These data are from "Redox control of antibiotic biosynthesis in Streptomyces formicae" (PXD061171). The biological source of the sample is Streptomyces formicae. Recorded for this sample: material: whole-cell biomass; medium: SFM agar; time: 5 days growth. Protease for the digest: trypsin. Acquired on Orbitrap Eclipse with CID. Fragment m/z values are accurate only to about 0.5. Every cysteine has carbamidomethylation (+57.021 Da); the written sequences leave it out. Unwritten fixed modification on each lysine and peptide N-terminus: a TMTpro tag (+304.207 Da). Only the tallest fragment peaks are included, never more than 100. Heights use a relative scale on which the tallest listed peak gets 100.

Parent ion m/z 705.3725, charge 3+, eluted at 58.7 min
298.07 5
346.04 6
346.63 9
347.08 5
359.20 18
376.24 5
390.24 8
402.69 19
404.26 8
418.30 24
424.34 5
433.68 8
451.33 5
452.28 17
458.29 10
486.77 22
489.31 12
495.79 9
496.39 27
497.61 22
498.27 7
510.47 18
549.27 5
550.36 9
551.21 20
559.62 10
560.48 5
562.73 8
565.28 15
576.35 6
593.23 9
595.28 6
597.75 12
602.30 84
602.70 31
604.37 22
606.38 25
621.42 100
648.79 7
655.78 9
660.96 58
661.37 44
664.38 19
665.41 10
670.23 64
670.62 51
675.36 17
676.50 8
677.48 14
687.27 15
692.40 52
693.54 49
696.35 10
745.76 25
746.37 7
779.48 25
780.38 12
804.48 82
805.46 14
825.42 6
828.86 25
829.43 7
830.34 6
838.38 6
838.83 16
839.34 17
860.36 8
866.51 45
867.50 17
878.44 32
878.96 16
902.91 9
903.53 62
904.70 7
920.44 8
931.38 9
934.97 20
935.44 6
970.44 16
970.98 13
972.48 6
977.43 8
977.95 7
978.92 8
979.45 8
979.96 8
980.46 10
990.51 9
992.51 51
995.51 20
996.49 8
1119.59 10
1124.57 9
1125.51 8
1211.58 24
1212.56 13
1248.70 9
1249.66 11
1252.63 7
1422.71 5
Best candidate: AIDAEVSEESSPHVLAR (confidence 0.99)
Formula: C84[13C]7H149N23[15N]2O32
Precursor error: -0.9 ppm
Cleavages seen: 15 of 16
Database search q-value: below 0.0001
From protein: DNA/RNA helicase of DEAD/DEAH box family (KY5_3020, A0A291Q900)
Residues: 36-52
Neutral mass: 2113.096 Da
Order not fixed by the main ion series: A4-E5
Fragment annotation: 359.20 y3 | 376.24 b1 | 390.24 y7++ | 433.68 y8++ | 458.29 y4 | 489.31 b2 | 498.27 y9++ | 562.73 y10++ | 576.35 a3 | 595.28 y5 | 604.37 b3 | 606.38 y11++ | 655.78 y12++ | 675.36 b4 or y6-NH3 | 692.40 y6 | 779.48 y7 | 780.38 y7 13C | 804.48 b5 | 805.46 b5 13C | 828.86 b13++ | 866.51 y8 | 867.50 y8 13C | 878.44 b14++ | 903.53 b6 | 904.70 b6 13C | 934.97 b15++ | 970.44 b16++ | 972.48 b7-H2O | 990.51 b7 | 995.51 y9 | 996.49 y9 13C | 1119.59 b8 | 1124.57 y10 | 1211.58 y11 | 1212.56 y11 13C | 1248.70 b9 | 1422.71 b11